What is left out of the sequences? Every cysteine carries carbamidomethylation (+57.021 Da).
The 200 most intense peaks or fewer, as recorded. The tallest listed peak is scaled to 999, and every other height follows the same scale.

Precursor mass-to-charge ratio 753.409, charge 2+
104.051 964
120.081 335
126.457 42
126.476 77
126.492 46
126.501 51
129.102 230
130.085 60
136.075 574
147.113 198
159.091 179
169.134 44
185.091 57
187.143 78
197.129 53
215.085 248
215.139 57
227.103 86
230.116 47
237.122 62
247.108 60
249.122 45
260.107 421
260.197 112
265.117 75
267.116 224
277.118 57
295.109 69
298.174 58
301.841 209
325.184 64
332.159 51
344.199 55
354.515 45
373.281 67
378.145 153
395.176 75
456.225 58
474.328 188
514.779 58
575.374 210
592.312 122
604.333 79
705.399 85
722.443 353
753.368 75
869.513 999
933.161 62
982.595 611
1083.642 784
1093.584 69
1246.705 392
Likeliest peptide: GAMYTLFFTTLLK (confidence 99%)
Chemical formula: C73H112N14O18S
Bonds covered: 10 of 12
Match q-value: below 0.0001
Source protein: Uncharacterized protein (SMACR_03336, A0A8S8ZG01)
Organism: Sordaria macrospora
Precursor neutral mass: 1504.803 Da
Stretches of unproven order: G1-M3
Peaks accounted for: 104.05 imm M; 120.08 imm F; 129.10 y1-H2O; 130.09 y1-NH3; 136.08 imm Y; 147.11 y1; 187.14 TL-CO internal; 197.13 TL-H2O internal; 215.14 TL internal; 237.12 YT-CO internal; 247.11 YT-H2O internal; 249.12 FT internal; 260.11 b3; 260.20 y2; 265.12 YT internal; 267.12 MY-CO internal; 295.11 MY internal; 373.28 y3; 474.33 y4; 575.37 y5; 722.44 y6; 869.51 y7; 982.60 y8; 1083.64 y9; 1246.71 y10

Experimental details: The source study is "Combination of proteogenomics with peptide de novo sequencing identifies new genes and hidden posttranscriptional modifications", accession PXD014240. Origin (species): Sordaria macrospora. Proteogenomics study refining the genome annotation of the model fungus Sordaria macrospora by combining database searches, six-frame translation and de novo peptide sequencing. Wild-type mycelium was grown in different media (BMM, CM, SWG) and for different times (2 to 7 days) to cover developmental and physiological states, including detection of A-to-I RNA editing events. Protease used: trypsin.